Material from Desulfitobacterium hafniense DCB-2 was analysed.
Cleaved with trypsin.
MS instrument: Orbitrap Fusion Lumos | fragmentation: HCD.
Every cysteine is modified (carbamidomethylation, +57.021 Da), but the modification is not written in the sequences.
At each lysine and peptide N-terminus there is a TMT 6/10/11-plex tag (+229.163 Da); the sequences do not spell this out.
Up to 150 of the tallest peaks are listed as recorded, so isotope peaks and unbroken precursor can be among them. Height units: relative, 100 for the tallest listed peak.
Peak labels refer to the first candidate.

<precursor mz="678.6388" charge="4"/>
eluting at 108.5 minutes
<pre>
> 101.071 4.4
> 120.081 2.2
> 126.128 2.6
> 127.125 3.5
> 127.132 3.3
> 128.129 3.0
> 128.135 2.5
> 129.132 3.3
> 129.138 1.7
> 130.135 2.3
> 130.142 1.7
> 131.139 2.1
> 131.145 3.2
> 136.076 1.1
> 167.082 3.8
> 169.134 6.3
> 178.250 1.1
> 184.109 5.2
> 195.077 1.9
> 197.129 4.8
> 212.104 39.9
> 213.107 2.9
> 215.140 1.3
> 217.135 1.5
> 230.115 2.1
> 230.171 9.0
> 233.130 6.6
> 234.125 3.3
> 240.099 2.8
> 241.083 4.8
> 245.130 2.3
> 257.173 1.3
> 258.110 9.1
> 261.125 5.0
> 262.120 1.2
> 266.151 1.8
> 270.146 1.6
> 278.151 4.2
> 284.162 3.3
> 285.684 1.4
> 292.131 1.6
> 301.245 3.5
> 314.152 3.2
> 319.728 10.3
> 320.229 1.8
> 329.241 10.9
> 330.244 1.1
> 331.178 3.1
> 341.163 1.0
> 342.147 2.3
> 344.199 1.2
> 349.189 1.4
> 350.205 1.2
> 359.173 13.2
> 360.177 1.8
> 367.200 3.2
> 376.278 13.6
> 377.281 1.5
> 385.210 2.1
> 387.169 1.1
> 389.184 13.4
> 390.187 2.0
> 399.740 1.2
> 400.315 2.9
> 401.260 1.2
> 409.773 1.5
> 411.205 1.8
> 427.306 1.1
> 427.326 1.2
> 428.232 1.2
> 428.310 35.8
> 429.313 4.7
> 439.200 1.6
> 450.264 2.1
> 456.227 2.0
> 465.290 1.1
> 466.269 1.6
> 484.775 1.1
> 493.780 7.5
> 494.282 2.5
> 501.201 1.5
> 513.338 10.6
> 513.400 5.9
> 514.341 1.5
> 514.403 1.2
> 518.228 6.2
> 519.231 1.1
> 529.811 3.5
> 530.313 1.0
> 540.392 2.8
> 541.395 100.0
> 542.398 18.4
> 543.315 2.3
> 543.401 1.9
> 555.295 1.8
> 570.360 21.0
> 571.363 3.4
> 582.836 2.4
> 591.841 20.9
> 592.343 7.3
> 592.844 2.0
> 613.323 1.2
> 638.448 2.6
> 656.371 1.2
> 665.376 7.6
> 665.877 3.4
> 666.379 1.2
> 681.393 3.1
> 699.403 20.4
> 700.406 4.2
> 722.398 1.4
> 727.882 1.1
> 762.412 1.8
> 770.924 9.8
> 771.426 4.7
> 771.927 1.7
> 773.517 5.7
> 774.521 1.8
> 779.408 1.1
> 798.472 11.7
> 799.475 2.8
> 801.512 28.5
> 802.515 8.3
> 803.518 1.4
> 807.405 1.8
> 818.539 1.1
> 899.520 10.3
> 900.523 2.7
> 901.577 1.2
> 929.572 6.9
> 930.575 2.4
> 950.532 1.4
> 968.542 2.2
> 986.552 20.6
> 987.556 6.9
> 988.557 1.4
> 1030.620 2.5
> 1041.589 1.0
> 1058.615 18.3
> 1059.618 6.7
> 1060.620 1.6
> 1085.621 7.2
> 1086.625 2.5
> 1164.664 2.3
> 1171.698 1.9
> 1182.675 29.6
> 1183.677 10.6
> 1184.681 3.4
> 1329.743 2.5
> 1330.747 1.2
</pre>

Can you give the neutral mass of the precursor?
(m/z − 1.00728) × 4 = 2710.526 Da.

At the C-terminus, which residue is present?
It is lysine (K).

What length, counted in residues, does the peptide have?
Peptide length = 20 residues.

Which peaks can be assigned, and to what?
imm Q = 101.071; imm F = 120.081; tag reporter = 126.128; tag reporter = 127.125; tag reporter = 127.132; tag reporter = 128.129; tag reporter = 128.135; tag reporter = 129.132; tag reporter = 129.138; tag reporter = 130.135; tag reporter = 130.142; tag reporter = 131.139; tag reporter = 131.145; imm Y = 136.076; internal-PV-CO = 169.134; internal-PN-CO = 184.109; internal-PV = 197.129; internal-PN = 212.104; internal-PN 13C = 213.107; internal-FP-CO = 217.135; internal-QE-CO = 230.115; tag ion = 230.171; internal-PY-CO = 233.130; internal-NF-CO = 234.125; internal-QE-H2O = 240.099; internal-FP = 245.130; y2++ = 257.173; internal-QE = 258.110; internal-PY = 261.125; internal-NF = 262.120; internal-PVS-H2O = 266.151; internal-PVS = 284.162; y3++ = 285.684; internal-YQ = 292.131; a1+ = 301.245; b1+ = 329.241; b1+ 13C = 330.244; internal-FPV = 344.199; y4++ = 350.205; internal-PNF = 359.173; internal-PNF 13C = 360.177; y1+ = 376.278; y1+ 13C = 377.281; internal-PVST = 385.210; internal-PYQ = 389.184; internal-PYQ 13C = 390.187; y5++ = 399.740; a2+ = 400.315; b2+ = 428.310; b2+ 13C = 429.313; y6++ = 450.264; internal-PNFP = 456.227; y7-H2O++ = 484.775; y7++ = 493.780; y7++ 13C = 494.282; y2+ = 513.338; a3+ = 513.400; y2+ 13C = 514.341; a3+ 13C = 514.403; internal-PYQE = 518.228; internal-PYQE 13C = 519.231; b3+ = 541.395; b3+ 13C = 542.398; y8++ = 543.315; b3+ 13C2 = 543.401; internal-PNFPV = 555.295; y3+ = 570.360; y3+ 13C = 571.363; y9-H2O++ = 582.836; y9++ = 591.841; y9++ 13C = 592.343; y9++ 13C2 = 592.844; internal-PVSTVE = 613.323; b4+ = 638.448; y10-H2O++ = 656.371; y10++ = 665.376; y10++ 13C = 665.877; y10++ 13C2 = 666.379; y4-H2O+ = 681.393; y4+ = 699.403; y4+ 13C = 700.406; y11++ = 722.398; y12-NH3++ = 762.412; y12++ = 770.924; y12++ 13C = 771.426; y12++ 13C2 = 771.927; a5+ = 773.517; a5+ 13C = 774.521; y5+ = 798.472; y5+ 13C = 799.475; b5+ = 801.512; b5+ 13C = 802.515; b5+ 13C2 = 803.518; y6+ = 899.520; y6+ 13C = 900.523; a6+ = 901.577; b6+ = 929.572; b6+ 13C = 930.575; y7-H2O+ = 968.542; y7+ = 986.552; y7+ 13C = 987.556; y7+ 13C2 = 988.557; a7+ = 1030.620; b7-NH3+ = 1041.589; b7+ = 1058.615; b7+ 13C = 1059.618; b7+ 13C2 = 1060.620; y8+ = 1085.621; y8+ 13C = 1086.625; y9-H2O+ = 1164.664; b8+ = 1171.698; y9+ = 1182.675; y9+ 13C = 1183.677; y9+ 13C2 = 1184.681; y10+ = 1329.743; y10+ 13C = 1330.747

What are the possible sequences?
VVIPYQEIPNFPVSTVEGHK (0.99)

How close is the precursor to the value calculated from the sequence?
The calculated value is m/z 678.6348, and the resulting error is +5.9 ppm.